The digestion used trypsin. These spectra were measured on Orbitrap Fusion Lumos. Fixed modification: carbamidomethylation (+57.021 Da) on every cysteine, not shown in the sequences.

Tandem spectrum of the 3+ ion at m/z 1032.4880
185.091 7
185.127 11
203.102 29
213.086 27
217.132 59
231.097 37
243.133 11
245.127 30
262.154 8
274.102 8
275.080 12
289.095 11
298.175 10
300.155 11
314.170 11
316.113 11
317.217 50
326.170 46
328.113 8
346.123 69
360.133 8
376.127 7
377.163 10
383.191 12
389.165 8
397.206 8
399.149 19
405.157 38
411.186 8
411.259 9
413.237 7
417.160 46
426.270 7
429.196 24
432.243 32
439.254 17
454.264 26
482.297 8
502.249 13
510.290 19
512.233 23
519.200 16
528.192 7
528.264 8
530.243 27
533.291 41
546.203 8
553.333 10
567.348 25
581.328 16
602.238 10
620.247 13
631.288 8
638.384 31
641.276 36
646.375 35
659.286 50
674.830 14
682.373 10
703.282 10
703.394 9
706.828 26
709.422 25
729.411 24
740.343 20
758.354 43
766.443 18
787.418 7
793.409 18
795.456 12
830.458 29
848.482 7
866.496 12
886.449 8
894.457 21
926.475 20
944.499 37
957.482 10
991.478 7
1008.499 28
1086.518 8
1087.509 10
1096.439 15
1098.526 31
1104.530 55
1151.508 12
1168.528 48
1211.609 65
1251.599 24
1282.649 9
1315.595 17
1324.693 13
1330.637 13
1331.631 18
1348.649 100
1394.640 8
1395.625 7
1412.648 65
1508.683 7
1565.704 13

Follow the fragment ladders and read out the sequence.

For precursor m/z 1032.4880 and charge 3+: neutral mass 3094.442 Da.

y ladder, read from the C-terminal end, beginning with water plus a proton (19.018):
y(n) 317.217: +298.199 = a gap that this step does not resolve
y(n) 432.243: +115.026 = D
y(n) 533.291: +101.048 = T
y(n) 646.375: +113.084 = L/I
y(n) 793.409: +147.034 = M(+15.99)
y(n) 894.457: +101.048 = T
y(n) 1008.499: +114.042 = N
y(n) 1168.528: +160.029 = C(+57.02)
y(n) 1315.595: +147.067 = F
y(n) 1412.648: +97.053 = P
From the last y ion to the whole peptide (MH+): 1682.80 = a gap that this step does not resolve

b fragments, read from the N-terminus, starting with one proton (1.007):
b2 231.097: +230.090 = perhaps E + T, or M + V (order unknown)
b3 346.123: +115.026 = D
b4 417.160: +71.037 = A
b5 530.243: +113.083 = L/I
b6 659.286: +129.043 = E
b7 758.354: +99.068 = V
b8 886.449: +128.095 = K
b10 1098.526: +212.077 = perhaps D + P (order unknown)
b11 1211.609: +113.083 = L/I
b12 1324.693: +113.084 = L/I

Given the precursor mass, the b ion at 1324.693 and the y ion at 1412.648 break bonds that are 359.12 apart: a gap that this step does not resolve

From these steps alone: <230.090>DALEVK<212.077>LL<359.12>PFCNTM[+15.9949]LTD<298.199>. L = Leu or Ile.

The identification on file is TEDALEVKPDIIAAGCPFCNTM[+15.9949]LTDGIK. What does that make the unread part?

TE accounts for the 230.090 gap (calc. 230.090).
PD accounts for the 212.077 gap (calc. 212.080).
AAGC[+57.0215] accounts for the 359.12 gap (calc. 359.126).
GIK accounts for the 298.199 gap (calc. 298.200).
Whole peptide: calculated 3094.466 Da, measured 3094.442.

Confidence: 0.99
Identified fragments:
- int AL, 185.127
- a2, 203.102
- b2-H2O, 213.086
- int PF-CO, 217.132
- b2, 231.097
- int LE, 243.133
- int PF, 245.127
- int TDG, 274.102
- int CN, 275.080
- int AGC, 289.095
- int DAL, 300.155
- int ALE, 314.170
- int EDA, 316.113
- y3, 317.217
- int PDI, 326.170
- b3-H2O, 328.113
- b3, 346.123
- int AAGC, 360.133
- int CNT, 376.127
- a4, 389.165
- y7++, 397.206
- b4-H2O, 399.149
- int CPF, 405.157
- int ALEV, 413.237
- b4, 417.160
- int EDAL, 429.196
- y4, 432.243
- int PDII, 439.254
- int EVKP, 454.264
- a5, 502.249
- int PDIIA, 510.290
- b5-H2O, 512.233
- int PFCN, 519.200
- b5, 530.243
- y5, 533.291
- int PDIIAA, 581.328
- int PFCNT, 620.247
- a6, 631.288
- b6-H2O, 641.276
- y6, 646.375
- b6, 659.286
- y12-CH4SO++, 674.830
- y12++, 706.828
- y7-CH4SO, 729.411
- b7-H2O, 740.343
- b7, 758.354
- y7, 793.409
- y8-CH4SO, 830.458
- b8, 886.449
- y8, 894.457
- y9-CH4SO, 944.499
- y9-NH3, 991.478
- y9, 1008.499
- b10, 1098.526
- y10-CH4SO, 1104.530
- y10-NH3, 1151.508
- y10, 1168.528
- b11, 1211.609
- y11-CH4SO, 1251.599
- y11, 1315.595
- b12, 1324.693
- y12-CH4SO, 1348.649
- y12-H2O, 1394.640
- y12-NH3, 1395.625
- y12, 1412.648
- y13-CH4SO, 1508.683
- y14-CH4SO, 1565.704